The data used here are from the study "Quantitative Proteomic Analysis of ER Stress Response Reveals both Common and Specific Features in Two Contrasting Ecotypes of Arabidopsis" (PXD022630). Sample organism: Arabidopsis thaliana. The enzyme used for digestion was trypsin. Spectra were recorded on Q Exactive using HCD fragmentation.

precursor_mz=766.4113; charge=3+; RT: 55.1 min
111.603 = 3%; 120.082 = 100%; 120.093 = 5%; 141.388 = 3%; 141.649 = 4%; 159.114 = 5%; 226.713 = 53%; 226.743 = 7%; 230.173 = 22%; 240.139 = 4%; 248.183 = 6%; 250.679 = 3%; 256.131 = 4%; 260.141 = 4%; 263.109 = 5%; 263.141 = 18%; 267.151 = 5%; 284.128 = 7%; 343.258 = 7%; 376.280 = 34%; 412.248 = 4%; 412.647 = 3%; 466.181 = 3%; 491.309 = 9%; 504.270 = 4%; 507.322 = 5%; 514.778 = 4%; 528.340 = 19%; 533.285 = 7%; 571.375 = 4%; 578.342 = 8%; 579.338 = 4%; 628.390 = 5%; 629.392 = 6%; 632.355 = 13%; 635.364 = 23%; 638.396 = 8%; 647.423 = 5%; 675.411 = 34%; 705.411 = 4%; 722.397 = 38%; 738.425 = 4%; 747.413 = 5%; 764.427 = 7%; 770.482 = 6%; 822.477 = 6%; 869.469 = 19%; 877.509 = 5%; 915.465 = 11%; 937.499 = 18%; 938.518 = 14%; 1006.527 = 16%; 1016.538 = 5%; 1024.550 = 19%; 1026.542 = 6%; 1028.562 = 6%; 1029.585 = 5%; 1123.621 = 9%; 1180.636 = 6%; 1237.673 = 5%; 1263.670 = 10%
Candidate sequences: {"(+229.16)-IGQFFDSVGTFFSGSDK(+229.16)": "99%"}
PTMs: a TMT 6/10/11-plex tag on the N-terminus and a TMT 6/10/11-plex tag on K17
Calculated mass: 2296.1781 Da
Intensity explained: 58%
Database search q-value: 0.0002
Precursor neutral mass: 2296.212 Da
Fragment assignments: 120.08 [imm. F], 230.17 [tag ion], 263.11 [internal FD], 343.26 [b1], 376.28 [y1], 491.31 [y2], 528.34 [b3], 578.34 [y3], 579.34 [y3 isotope], 635.36 [y4], 647.42 [a4], 675.41 [b4], 722.40 [y5], 822.48 [b5], 869.47 [y6], 1006.53 [b7-H2O], 1016.54 [y7], 1024.55 [b7], 1123.62 [b8], 1180.64 [b9], 1263.67 [b10-H2O]